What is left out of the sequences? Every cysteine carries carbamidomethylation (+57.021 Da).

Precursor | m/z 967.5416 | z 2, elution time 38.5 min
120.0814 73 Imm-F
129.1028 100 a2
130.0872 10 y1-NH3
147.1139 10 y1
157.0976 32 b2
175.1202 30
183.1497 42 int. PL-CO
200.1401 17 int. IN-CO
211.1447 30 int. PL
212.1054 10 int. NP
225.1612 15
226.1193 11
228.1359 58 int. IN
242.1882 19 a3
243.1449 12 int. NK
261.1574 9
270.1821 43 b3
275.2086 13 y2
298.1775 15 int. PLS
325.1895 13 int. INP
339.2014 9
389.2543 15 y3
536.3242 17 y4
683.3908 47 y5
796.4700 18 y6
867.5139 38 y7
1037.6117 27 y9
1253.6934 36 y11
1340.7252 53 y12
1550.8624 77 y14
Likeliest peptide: GVINPLSSEAVALFFNKK
ID confidence: 0.99
Also possible: -
Calculated monoisotopic mass: 1933.0673 Da
Precursor error: +0.7 ppm
Matched intensity: 92%
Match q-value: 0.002
Precursor neutral mass: 1933.069 Da
Peptide ends: one end was not made by the enzyme

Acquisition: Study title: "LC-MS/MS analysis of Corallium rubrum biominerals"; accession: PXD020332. Species: Corallium rubrum. Sample conditions: material: sclerites; extract: insoluble organic matrix (acetic acid insoluble); setting: aquarium-cultured colonies, 18 °C seawater. The peptides result from digestion with trypsin. Instrument of acquisition: Q Exactive HF.